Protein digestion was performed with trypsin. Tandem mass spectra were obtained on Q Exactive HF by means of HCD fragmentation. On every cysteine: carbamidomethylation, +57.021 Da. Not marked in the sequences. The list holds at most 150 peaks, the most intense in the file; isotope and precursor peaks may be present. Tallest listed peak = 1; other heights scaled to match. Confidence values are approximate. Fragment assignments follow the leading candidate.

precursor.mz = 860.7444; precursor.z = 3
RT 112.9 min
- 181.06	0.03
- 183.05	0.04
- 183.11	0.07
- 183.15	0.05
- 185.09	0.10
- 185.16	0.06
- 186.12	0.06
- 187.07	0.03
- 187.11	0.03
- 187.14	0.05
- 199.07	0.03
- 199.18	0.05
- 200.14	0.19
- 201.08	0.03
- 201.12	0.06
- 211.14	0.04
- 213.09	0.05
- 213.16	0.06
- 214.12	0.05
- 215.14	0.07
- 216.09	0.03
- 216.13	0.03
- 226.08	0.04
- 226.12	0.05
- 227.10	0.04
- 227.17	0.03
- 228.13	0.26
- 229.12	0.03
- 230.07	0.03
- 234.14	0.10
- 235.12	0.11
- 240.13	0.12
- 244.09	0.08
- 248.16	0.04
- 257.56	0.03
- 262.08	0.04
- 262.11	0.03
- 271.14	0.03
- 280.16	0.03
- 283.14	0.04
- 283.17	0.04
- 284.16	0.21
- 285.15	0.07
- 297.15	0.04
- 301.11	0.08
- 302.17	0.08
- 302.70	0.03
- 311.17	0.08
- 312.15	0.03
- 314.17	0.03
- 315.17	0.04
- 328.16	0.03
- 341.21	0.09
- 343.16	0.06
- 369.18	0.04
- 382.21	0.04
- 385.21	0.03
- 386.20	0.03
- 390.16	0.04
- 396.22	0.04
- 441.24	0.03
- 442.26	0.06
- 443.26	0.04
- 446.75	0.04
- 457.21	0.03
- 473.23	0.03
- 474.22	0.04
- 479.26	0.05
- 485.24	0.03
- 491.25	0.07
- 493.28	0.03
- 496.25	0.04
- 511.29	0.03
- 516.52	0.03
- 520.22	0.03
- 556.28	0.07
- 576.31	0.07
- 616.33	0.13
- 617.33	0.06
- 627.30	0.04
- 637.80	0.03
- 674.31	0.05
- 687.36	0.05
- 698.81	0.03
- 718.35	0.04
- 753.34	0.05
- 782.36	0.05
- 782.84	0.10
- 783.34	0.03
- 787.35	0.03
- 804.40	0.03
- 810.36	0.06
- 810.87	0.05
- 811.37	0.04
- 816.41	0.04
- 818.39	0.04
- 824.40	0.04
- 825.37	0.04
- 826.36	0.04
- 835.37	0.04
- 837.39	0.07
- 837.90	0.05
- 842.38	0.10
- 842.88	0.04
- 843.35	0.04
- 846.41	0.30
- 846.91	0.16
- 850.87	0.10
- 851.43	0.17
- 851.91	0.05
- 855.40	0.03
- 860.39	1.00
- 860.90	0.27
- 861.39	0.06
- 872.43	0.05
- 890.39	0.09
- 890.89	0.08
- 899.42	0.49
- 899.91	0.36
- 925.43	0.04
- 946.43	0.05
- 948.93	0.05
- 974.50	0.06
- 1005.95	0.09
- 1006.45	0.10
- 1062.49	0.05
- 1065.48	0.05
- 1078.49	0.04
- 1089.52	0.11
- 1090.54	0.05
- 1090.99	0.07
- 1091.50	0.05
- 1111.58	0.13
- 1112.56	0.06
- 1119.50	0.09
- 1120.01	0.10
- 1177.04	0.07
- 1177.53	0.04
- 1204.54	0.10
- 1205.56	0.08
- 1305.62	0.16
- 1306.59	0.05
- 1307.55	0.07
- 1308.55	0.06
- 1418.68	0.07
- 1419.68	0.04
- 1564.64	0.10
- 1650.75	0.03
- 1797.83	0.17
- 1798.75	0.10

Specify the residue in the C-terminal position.
Lysine, symbol K.

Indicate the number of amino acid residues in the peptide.
Residues: 24.

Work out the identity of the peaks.
y2 +SK = 234.14, y4 +QE = 491.25, y6 +FD = 753.34, y7 +G = 810.36, y11++ = 674.31, y13++ +SE = 782.36, y14++ +H = 850.87, y15 +P = 1797.83, y15++ = 899.42, y16++ +V = 948.93, y17++ +N = 1005.95, y18++ +I = 1062.49, y19++ +G = 1090.99, y21++ +DG = 1177.04, b3 +GVA = 228.13, b4 +D = 343.16, b6 +GG = 457.21, y2-H2O = 216.13, y4-H2O = 473.23, y4-NH3 = 474.22, y14-NH3++ = 842.38, y15-H2O++ = 890.39, a3 = 200.14, a4 = 315.17, internal DGG = 230.07, internal ADG = 244.09, internal GIN = 285.15, internal ADGG = 301.11, internal NVP = 311.17, y14-NH3++ M+1 = 842.88, y15-H2O++ M+1 = 890.89, y15++ M+1 = 899.91, y17++ M+1 = 1006.45, y21++ M+1 = 1177.53

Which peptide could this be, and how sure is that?
GVADGGINVPHSESRFFGFDQESK [99%]

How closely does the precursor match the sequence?
A theoretical m/z of 860.7420 puts the error at +2.8 ppm.